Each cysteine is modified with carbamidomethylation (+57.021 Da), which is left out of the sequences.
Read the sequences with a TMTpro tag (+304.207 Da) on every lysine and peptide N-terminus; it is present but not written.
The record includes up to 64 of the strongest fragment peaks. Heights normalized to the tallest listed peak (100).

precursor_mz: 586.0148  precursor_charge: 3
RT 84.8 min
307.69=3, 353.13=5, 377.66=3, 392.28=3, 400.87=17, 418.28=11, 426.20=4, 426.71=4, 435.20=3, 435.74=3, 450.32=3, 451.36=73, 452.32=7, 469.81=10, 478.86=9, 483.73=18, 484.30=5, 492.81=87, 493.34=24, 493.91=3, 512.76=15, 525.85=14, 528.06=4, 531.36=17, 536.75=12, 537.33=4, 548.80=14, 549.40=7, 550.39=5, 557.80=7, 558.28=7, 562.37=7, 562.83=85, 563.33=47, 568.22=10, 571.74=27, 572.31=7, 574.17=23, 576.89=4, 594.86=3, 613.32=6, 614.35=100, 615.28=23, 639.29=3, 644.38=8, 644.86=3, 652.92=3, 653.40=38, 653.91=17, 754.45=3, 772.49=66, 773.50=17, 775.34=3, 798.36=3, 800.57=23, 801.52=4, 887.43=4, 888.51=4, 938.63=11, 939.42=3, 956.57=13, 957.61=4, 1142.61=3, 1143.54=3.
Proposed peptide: LLGPSPSWYK - 0.99
Mods: only the fixed ones
Theoretical neutral mass: 1755.0216 Da
Share of listed intensity explained: 72%
Backbone bonds with an ion: 8 of 9
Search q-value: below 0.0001
Protein's organism: Streptomyces formicae
Measured neutral mass: 1755.023 Da
Order not fixed by the main ion series: G3-P4
Interpreted peaks: 307.69 y(2) 2+; 400.87 y(3) 2+; 418.28 b(1); 451.36 y(1); 452.32 y(1) M+1; 469.81 b(7)-H2O 2+; 478.86 b(7) 2+; 483.73 y(5)-H2O 2+; 492.81 y(5) 2+; 531.36 b(2); 536.75 y(6) 2+; 562.83 b(8)-H2O 2+; 571.74 b(8) 2+; 613.32 y(8) 2+; 614.35 y(2); 615.28 y(2) M+1; 644.38 b(9)-H2O 2+; 653.40 b(9) 2+; 754.45 b(5)-H2O; 772.49 b(5); 773.50 b(5) M+1; 800.57 y(3); 801.52 y(3) M+1; 887.43 y(4); 938.63 b(7)-H2O; 956.57 b(7); 957.61 b(7) M+1; 1142.61 b(8); 1143.54 b(8) M+1

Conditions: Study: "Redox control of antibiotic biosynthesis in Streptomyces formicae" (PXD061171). Organism(s): Streptomyces formicae. Sample details: material: whole-cell biomass; medium: SFM agar; time: 5 days growth. The digestion used trypsin. Instrument and fragmentation method: Orbitrap Eclipse, CID. Fragment tolerance: 0.5 m/z.